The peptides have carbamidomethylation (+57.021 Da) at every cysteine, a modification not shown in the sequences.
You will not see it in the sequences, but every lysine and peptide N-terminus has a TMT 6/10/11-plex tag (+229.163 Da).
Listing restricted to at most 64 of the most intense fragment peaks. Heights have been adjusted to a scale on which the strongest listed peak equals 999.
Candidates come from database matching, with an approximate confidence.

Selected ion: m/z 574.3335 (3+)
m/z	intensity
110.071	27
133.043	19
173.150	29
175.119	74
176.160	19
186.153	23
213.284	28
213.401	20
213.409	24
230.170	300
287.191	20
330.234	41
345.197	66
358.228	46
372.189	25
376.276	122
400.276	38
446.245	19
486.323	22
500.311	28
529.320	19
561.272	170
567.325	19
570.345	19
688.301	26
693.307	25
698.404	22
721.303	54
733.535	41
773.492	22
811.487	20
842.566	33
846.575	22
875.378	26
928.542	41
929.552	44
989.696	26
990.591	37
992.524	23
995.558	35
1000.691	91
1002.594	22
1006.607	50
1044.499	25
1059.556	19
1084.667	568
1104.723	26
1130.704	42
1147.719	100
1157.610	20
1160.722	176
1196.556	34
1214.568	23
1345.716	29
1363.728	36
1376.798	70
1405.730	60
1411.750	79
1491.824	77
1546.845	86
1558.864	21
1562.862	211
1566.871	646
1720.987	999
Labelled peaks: 376.276 (y1), 733.535 (y2), 1000.691 (y5), 1160.722 (y6), 1376.798 (y8), 345.197 (b1), 446.245 (b2), 561.272 (b3), 721.303 (b4), 875.378 (b6), 1345.716 (b8), 693.307 (a4), 1720.987 (precursor), 133.043 (imm. C(cam)), 230.170 (tag ion)
Likeliest peptide: DTDCPGIKK
Match confidence: confident, 99%
Modifications: only the fixed ones | Molecular formula: C66[13C]12H132N15[15N]3O22S | Calculated mass: 1719.9798 Da | Intensity explained: 42% | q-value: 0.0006 | Source protein: Elafin (PI3, P19957) | Position in protein: 95-103 | Measured neutral mass: 1719.979 Da

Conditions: Sample source (organism): Homo sapiens. Recorded for this sample: material: esophageal biopsy; multiplexed: Barrett's esophagus, paired adjacent normal and non-Barrett's control biopsies. The proteins underwent trypsin digestion. The measurements were made on Q Exactive HF-X. Where isotope peaks gave a fragment's charge, it was converted to its singly charged m/z.